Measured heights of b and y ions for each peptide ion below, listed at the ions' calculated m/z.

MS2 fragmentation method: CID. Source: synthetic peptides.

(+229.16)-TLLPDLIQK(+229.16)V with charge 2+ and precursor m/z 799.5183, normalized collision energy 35
331.218 140 b1
444.302 400 b2
475.344 80 y2
557.386 609 b3
603.403 130 y3
716.487 70 y4
740.979 320 b9^2+
769.466 300 b5
829.571 360 y5
882.550 70 b6
944.598 30 y6
995.634 80 b7
1041.651 999 y7
1123.692 50 b8
1154.735 170 y8
1267.819 90 y9

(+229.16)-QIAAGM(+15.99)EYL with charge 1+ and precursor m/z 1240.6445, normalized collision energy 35
358.229 70 b1
471.313 300 b2
542.350 430 b3
613.387 430 b4
670.409 250 b5
699.302 20 y6
770.339 30 y7
817.444 230 b6
883.423 100 y8
946.487 579 b7
1109.550 999 b8

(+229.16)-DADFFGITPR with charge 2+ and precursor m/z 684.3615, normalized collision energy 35
272.172 60 y2
345.197 480 b1
345.700 70 y6^2+
373.219 40 y3
416.234 70 b2
419.235 20 y7^2+
476.748 30 y8^2+
486.303 30 y4
512.267 20 y9^2+
531.261 919 b3
543.325 80 y5
678.330 40 b4
690.393 30 y6
825.398 110 b5
837.462 999 y7
882.419 260 b6
952.489 80 y8
995.504 180 b7
1023.526 659 y9
1096.551 170 b8
1193.604 70 b9

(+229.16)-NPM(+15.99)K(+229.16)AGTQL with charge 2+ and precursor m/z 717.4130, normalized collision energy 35
260.160 20 y2
344.213 759 b1
361.208 10 y3
441.266 120 b2
473.283 130 b4^2+
489.267 30 y5
508.802 160 b5^2+
537.312 110 b6^2+
545.810 120 y8^2+
587.836 250 b7^2+
588.301 140 b3
651.866 999 b8^2+
846.525 90 y6
945.559 40 b4
993.560 10 y7
1016.596 30 b5
1073.618 40 b6
1090.613 649 y8
1174.665 30 b7

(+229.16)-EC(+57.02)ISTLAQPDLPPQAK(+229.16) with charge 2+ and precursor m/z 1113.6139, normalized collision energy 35
359.213 20 b1
376.276 70 y1
447.313 50 y2
519.243 70 b2
575.371 60 y3
632.328 90 b3
672.424 160 y4
719.360 100 b4
769.477 999 y5
820.407 160 b5
882.561 599 y6
933.491 330 b6
934.511 170 y15^2+
997.588 50 y7
1004.528 470 b7
1094.641 719 y8
1132.587 809 b8
1222.699 60 y9
1293.736 170 y10
1344.667 390 b10
1406.820 40 y11
1457.751 360 b11
1507.868 30 y12
1554.803 10 b12
1594.900 50 y13
1850.952 10 b15

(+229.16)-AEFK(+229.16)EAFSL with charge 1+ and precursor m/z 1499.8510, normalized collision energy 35
430.250 20 b2
577.318 40 b3
923.540 100 y6
934.576 430 b4
1063.619 899 b5
1070.608 250 y7
1134.656 739 b6
1199.651 140 y8
1281.724 999 b7
1368.756 579 b8